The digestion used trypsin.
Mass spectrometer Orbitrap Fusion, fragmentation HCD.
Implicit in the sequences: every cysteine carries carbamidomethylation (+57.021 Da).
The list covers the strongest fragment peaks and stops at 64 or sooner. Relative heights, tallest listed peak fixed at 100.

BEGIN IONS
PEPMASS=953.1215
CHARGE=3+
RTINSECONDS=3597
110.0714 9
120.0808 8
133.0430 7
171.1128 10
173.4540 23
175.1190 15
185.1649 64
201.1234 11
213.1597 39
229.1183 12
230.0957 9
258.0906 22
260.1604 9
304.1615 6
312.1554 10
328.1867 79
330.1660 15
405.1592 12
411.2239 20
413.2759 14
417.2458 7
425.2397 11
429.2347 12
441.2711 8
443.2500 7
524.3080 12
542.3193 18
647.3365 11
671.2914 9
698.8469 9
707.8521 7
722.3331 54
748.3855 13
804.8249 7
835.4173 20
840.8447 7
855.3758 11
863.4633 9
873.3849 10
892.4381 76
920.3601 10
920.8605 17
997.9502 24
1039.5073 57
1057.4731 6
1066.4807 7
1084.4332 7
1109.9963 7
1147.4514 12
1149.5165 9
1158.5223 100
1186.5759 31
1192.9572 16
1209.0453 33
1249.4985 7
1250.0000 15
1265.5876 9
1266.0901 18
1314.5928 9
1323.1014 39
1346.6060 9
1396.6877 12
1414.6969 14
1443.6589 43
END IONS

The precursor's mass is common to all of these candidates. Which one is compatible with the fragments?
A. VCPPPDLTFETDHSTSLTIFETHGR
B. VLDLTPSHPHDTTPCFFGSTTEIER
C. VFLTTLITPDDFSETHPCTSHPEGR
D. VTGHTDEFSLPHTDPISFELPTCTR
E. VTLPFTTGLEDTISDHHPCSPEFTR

Result: B, VLDLTPSHPHDTTPCFFGSTTEIER.

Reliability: near certain, 99%
Fragment ions: [(175.1190, "y1"), (304.1615, "y2"), (417.2458, "y3"), (647.3365, "y5"), (748.3855, "y6"), (835.4173, "y7"), (892.4381, "y8"), (1039.5073, "y9"), (1186.5759, "y10"), (1346.6060, "y11"), (1443.6589, "y12"), (722.3331, "y12++"), (997.9502, "y17++"), (1066.4807, "y18++"), (1109.9963, "y19++"), (1158.5223, "y20++"), (1209.0453, "y21++"), (1265.5876, "y22++"), (1323.1014, "y23++"), (213.1597, "b2"), (328.1867, "b3"), (441.2711, "b4"), (542.3193, "b5"), (863.4633, "b8"), (1414.6969, "b13"), (707.8521, "b13++"), (1057.4731, "y18-H2O++"), (1149.5165, "y20-H2O++"), (1314.5928, "y23-NH3++"), (524.3080, "b5-H2O"), (1396.6877, "b13-H2O"), (698.8469, "b13-H2O++"), (185.1649, "a2"), (413.2759, "a4"), (201.1234, "internal-LD-CO"), (229.1183, "internal-LD"), (230.0957, "internal-PC-CO"), (258.0906, "internal-PC"), (312.1554, "internal-DLT-H2O"), (330.1660, "internal-DLT"), (405.1592, "internal-PCF"), (443.2500, "internal-LDLT"), (671.2914, "internal-PSHPHD"), (110.0714, "Imm-H"), (120.0808, "Imm-F"), (133.0430, "Imm-C(cam)"), (1266.0901, "y22++ 13C")]